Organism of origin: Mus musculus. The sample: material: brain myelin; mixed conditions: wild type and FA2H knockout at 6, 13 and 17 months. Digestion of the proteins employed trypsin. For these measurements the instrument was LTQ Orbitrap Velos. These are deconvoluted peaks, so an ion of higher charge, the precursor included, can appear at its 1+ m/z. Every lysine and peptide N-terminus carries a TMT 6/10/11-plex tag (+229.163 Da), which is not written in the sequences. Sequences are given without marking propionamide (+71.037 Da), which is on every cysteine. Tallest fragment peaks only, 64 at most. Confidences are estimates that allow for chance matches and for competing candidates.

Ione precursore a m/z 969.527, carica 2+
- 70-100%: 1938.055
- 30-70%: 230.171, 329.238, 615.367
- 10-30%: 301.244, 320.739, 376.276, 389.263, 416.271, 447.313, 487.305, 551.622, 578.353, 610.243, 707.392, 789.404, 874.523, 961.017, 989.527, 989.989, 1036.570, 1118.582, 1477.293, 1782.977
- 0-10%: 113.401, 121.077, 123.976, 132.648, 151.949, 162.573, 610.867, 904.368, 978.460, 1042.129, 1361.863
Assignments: 376.276 y(1), 447.313 y(2), 578.353 y(3), 707.392 y(4), 329.238 b(1), 416.271 b(2), 487.305 b(3), 615.367 b(4), 789.404 b(5), 989.527 b(7), 1118.582 b(8), 301.244 a(1), 961.017 precursor-17(2+), 1938.055 precursor, 230.171 cleaved tag
What it could be:
* VSAQCLSEIEMAK, probability 0.99
PTMs: only the fixed ones | Formula: C77[13C]8H146N18[15N]2O26S2 | Explained intensity: 67% | Cleavages seen: 11 of 12 | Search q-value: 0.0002 | Precursor neutral mass: 1937.039 Da